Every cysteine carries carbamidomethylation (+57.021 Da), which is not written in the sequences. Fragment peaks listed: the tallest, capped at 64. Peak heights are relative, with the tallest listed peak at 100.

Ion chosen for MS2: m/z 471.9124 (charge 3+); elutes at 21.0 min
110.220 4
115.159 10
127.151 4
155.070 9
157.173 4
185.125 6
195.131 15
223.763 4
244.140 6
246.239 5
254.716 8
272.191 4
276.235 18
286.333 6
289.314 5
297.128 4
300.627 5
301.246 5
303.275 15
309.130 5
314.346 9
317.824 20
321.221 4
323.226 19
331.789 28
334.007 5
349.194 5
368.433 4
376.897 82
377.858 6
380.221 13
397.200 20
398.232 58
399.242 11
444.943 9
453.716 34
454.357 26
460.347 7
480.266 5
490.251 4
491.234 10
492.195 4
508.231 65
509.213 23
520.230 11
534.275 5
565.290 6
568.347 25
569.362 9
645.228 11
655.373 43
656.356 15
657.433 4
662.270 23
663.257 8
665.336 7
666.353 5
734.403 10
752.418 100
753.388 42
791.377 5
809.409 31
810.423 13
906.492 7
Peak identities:
398.232: y4
568.347: y6 +GL
655.373: y7 +S
752.418: y8 +P
906.492: y10 +PG
508.231: b5
734.403: y8-H2O
Interpretation: GHQGQPGPSGLPGPK (confidence 90%)
PTMs: none
Calculated mass: 1412.7161 Da
Error: -0.5 ppm
Measured neutral mass: 1412.715 Da
Residues whose order the peaks leave open: G1-Q5, P6-G7, G10-L11, P12-K15

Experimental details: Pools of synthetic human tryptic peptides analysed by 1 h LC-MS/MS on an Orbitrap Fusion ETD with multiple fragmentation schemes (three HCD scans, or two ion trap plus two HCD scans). Recorded for this sample: run type: standard. The experiment used HCD for fragmentation. These are synthetic peptides, not a digest.